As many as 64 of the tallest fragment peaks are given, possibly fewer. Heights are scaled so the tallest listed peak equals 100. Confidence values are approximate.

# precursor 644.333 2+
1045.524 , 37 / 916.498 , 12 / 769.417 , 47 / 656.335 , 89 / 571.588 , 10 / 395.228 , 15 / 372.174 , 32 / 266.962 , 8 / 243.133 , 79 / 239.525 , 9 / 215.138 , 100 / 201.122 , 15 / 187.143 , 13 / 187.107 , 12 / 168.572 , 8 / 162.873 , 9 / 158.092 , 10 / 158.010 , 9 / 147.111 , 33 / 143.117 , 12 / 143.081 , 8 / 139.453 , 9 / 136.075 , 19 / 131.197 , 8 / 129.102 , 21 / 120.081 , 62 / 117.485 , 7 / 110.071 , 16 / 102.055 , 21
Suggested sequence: LEEFIGGFFTK
Estimated confidence: very strong
Modified residues: none
Theoretical neutral mass: 1286.6547 Da
Intensity explained: 75%
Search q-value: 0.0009
Source protein: Integrator complex subunit 1 homolog (ints1, Q54NC8)
Order not fixed by the main ion series: L1-E2, G6-F8, F9-T10
Fragment matches: 147.111 y1, 395.228 y3, 656.335 y6, 769.417 y7, 916.498 y8, 1045.524 y9, 243.133 b2, 372.174 b3, 129.102 y1-H2O, 215.138 a2, 102.055 imm. E, 120.081 imm. F

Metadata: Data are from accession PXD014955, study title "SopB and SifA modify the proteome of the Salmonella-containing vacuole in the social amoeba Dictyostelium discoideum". Species listed for the study: Dictyostelium discoideum and Salmonella enterica subsp. enterica serovar Typhimurium str. 14028S. Digestion of the proteins employed trypsin. Instrument and fragmentation method: Q Exactive, HCD.